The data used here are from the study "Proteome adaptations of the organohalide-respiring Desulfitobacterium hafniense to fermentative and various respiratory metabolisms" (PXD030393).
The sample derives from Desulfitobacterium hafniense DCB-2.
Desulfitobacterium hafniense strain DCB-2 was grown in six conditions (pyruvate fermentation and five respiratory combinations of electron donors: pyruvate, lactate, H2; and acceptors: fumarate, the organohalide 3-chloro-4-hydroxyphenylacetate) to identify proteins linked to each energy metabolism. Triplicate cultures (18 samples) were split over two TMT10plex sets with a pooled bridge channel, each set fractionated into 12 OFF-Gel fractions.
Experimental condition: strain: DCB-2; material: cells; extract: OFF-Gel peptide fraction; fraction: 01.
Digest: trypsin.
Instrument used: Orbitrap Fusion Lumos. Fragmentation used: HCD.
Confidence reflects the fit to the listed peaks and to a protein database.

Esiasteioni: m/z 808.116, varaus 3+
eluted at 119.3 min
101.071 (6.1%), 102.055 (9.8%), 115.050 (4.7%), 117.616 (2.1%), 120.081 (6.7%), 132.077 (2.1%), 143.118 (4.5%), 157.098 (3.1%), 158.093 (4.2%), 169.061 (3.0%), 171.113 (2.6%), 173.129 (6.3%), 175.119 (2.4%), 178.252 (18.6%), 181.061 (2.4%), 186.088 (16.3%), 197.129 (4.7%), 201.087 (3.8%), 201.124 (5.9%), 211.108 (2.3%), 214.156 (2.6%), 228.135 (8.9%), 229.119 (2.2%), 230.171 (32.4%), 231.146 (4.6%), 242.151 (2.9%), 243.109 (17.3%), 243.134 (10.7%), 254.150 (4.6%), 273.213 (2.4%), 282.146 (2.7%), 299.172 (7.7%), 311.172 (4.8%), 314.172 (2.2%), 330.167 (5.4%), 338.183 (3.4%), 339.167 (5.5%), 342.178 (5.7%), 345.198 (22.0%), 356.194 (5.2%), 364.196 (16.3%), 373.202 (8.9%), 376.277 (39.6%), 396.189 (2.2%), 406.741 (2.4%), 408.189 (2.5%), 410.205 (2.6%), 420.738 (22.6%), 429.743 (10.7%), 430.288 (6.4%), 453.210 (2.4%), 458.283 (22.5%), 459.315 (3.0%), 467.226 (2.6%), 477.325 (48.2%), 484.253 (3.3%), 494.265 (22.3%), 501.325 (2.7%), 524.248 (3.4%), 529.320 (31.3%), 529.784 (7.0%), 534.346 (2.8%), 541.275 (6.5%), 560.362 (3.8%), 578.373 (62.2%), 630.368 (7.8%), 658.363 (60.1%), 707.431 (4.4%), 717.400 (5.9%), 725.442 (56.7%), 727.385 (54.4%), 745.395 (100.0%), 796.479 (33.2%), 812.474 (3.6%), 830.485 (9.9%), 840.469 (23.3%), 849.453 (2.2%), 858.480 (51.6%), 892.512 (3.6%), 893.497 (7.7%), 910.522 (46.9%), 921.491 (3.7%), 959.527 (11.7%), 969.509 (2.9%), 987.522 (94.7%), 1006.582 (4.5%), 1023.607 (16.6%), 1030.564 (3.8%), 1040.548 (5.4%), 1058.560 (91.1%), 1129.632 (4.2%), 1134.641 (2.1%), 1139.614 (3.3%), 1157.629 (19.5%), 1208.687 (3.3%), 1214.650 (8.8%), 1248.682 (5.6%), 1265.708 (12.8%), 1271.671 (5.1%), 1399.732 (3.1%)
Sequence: [TMT6plex]-DIAESLEAVGGQLNAFTTK[TMT6plex], 99%
Molecular formula: C101[13C]8H178N24[15N]2O35
Calculated mass: 2421.3157 Da
Intensity explained: 86%
Cleavages seen: 18 of 18
Protein match: Peptidase M16 domain protein (Dhaf_3667, B8FQZ7)
Protein positions: 63-81
Organism: Desulfitobacterium hafniense
Precursor neutral mass: 2421.326 Da
Residues whose order the peaks leave open: none
Labelled peaks:
101.071: Imm-Q
102.055: Imm-E
115.050: int(GG)
120.081: Imm-F
143.118: int(AV-CO)
157.098: int(VG)
158.093: int(GQ-CO)
171.113: int(AV)
173.129: int(SL-CO)
186.088: int(GQ)
201.087: int(AE)
201.124: int(SL)
214.156: int(QL-CO)
228.135: int(LN)
230.171: whole tag
242.151: int(QL)
243.109: int(GGQ)
243.134: int(LE)
299.172: int(GQL)
314.172: int(IAE)
330.167: int(ESL)
342.178: int(VGGQ)
345.198: b1
356.194: int(QLN)
376.277: y1
430.288: a2
458.283: b2
459.315: y2-H2O
477.325: y2
501.325: a3
529.320: b3
560.362: y3-H2O
578.373: y3
630.368: a4
658.363: b4
707.431: y4-H2O
717.400: a5
725.442: y4
727.385: b5-H2O
745.395: b5
796.479: y5
830.485: a6
840.469: b6-H2O
858.480: b6
892.512: y6-H2O
893.497: y6-NH3
910.522: y6
959.527: a7
969.509: b7-H2O
987.522: b7
1006.582: y7-NH3
1023.607: y7
1030.564: y18-H2O^2+
1040.548: b8-H2O
1058.560: b8
1129.632: a9
1134.641: y8-NH3
1139.614: b9-H2O
1157.629: b9
1208.687: y9
1214.650: b10
1248.682: y10-NH3
1265.708: y10
1271.671: b11
1399.732: b12